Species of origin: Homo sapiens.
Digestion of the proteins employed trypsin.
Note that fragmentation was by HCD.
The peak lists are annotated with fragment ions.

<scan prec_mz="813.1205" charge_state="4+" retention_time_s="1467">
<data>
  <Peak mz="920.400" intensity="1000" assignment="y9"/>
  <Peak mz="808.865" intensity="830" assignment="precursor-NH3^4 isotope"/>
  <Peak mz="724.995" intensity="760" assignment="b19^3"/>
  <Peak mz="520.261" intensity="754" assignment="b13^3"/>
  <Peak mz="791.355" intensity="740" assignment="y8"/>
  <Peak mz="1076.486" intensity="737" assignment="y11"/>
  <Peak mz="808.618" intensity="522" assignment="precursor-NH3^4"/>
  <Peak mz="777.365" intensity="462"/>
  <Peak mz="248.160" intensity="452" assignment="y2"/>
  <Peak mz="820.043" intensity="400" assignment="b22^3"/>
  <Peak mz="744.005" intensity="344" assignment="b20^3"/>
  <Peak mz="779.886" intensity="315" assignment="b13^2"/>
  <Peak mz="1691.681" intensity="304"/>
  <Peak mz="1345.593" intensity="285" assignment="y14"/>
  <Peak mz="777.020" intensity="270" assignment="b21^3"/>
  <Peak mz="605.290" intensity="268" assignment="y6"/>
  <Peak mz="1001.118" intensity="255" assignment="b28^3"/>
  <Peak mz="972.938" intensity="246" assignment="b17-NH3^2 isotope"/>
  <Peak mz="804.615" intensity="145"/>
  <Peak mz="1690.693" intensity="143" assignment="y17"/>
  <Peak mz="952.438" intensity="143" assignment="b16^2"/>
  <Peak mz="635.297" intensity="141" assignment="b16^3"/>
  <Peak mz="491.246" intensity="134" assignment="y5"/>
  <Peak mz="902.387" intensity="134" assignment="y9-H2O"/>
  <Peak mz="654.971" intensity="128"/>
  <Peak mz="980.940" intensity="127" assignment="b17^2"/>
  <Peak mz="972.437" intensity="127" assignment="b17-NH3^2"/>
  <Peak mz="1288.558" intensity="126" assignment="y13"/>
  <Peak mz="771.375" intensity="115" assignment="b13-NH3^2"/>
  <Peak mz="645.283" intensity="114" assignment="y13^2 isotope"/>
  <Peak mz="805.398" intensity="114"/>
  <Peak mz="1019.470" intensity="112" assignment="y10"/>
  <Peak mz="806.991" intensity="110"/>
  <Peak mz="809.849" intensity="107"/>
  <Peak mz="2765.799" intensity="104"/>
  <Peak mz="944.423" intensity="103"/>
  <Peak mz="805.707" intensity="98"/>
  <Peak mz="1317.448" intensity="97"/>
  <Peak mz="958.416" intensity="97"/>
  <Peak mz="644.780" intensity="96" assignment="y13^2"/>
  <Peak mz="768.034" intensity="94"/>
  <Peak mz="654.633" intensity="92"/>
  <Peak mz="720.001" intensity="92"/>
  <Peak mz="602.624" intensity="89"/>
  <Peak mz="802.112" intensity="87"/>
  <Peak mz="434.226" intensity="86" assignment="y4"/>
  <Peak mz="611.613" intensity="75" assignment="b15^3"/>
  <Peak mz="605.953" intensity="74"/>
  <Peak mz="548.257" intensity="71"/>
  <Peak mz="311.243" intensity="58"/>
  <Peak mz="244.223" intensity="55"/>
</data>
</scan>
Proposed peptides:
1. TFTRRNTMARHADNC[Carbamidomethyl]AGPDGVEGENGGETK at M+1 [90%]
PTMs: carbamidomethylation on C15 | Calculated mass: 3247.4483 Da | Share of listed intensity explained: 79% | Bond coverage: 12 of 29 | Protein: Transcriptional repressor CTCF (CTCF, P49711) | Residues: 563-592 | Residues the ladder does not order: T1-D13, N14-C15, P18-D19, G23-E24, G27-E28, T29-K30